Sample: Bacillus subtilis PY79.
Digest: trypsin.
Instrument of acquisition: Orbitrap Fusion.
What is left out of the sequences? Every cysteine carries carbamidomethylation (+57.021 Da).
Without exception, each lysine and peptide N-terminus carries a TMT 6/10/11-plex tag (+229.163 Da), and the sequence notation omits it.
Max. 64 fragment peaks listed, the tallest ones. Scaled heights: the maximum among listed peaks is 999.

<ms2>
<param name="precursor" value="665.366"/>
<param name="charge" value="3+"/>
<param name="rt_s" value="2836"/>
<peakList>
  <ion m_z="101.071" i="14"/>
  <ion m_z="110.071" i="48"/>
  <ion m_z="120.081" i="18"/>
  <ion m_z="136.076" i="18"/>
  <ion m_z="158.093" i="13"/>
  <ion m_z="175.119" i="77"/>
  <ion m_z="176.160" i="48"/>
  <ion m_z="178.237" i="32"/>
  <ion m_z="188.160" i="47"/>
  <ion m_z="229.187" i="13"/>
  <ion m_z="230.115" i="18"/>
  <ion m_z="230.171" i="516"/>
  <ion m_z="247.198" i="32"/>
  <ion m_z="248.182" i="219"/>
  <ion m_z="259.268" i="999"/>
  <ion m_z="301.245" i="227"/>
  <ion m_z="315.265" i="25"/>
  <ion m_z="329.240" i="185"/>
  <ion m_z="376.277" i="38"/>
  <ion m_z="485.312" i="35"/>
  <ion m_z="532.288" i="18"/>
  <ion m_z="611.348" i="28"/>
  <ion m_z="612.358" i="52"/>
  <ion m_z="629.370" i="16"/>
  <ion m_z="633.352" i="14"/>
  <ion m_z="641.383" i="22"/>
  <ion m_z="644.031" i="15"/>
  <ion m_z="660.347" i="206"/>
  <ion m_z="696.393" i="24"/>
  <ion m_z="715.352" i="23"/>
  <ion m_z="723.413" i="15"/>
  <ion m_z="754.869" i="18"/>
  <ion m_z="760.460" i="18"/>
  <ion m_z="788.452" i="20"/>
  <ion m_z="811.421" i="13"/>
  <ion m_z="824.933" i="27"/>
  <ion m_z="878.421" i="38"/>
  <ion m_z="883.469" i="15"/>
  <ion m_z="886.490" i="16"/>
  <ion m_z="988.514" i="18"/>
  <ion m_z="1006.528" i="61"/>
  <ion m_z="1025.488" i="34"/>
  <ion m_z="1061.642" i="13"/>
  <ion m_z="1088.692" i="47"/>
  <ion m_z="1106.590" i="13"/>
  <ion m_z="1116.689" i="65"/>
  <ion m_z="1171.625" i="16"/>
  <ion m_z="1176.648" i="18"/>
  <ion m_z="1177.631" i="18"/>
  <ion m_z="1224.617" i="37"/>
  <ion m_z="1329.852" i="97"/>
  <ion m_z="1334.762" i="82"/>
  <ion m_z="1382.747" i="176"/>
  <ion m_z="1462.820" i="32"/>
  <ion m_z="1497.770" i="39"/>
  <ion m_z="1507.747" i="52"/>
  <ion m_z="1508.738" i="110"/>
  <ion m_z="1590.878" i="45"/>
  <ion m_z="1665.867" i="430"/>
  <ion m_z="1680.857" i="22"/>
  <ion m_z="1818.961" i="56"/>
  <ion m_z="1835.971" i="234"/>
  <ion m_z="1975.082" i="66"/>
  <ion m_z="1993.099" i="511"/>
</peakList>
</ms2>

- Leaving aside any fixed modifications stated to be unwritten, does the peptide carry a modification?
  Yes. Reportable: dioxidation on W7.

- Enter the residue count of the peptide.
  A total of 13 residues.

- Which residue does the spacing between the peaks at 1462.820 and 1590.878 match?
  That is a gap of 128.058, so it matches glutamine (Q) (residue mass 128.059).

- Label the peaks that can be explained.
  - 175.119: y1 +R
- 532.288: y4 +QTQ
- 660.347: y6 +GA
- 878.421: y7 +W(+31.99)
- 1025.488: y8 +F
- 1382.747: y9 +K
- 1497.770: y10 +D
- 1665.867: y12 +PA
- 329.240: b1 +V
- 612.358: b4 +PAD
- 485.312: b5^2 +K
- 1116.689: b6 +F
- 1334.762: b7 +W(+31.99)
- 696.393: b8^2 +G
- 1462.820: b9 +A
- 1590.878: b10 +Q
- 158.093: y1-NH3
- 301.245: a1
- 1088.692: a6
- 641.383: PADK internal
- 788.452: PADKF internal
- 1006.528: PADKFW(+31.99) internal
- 101.071: immonium Q
- 120.081: immonium F
- 230.171: tag ion

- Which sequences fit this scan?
  1. VPADKFW(+31.99)GAQTQR | highly likely

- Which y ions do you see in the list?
  y1, y4, y6, y7, y8, y9, y10 and y12.

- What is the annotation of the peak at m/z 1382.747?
  m/z 1382.747 represents y9, namely the last 9 residues (KFWGAQTQR), charge 1+.

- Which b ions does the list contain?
  b1, b4, b5, b6, b7, b8, b9 and b10.